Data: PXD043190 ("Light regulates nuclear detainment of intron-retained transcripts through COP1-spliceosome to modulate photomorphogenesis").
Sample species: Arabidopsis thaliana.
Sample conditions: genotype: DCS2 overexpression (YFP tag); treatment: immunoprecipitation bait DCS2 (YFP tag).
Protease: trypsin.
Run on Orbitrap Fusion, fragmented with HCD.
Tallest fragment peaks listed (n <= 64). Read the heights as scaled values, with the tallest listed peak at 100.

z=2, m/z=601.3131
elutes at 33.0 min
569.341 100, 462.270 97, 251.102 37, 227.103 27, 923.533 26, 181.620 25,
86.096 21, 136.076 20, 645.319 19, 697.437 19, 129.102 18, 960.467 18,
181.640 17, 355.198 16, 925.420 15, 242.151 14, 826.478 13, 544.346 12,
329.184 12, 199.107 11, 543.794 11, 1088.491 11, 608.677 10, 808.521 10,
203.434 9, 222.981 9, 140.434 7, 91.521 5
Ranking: {"DYPEKPPTVR": 0.99}
PTMs: none | Elemental formula: C54H84N14O17 | Calculated monoisotopic mass: 1200.6139 Da | Matched intensity: 60% | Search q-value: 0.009 | Neutral mass: 1200.612 Da
Assigned peaks:
* 569.341 = y5
* 697.437 = y6
* 826.478 = y7
* 923.533 = y8
* 462.270 = y8++
* 251.102 = a2
* 199.107 = int PT
* 227.103 = int PE
* 355.198 = int PEK
* 136.076 = imm Y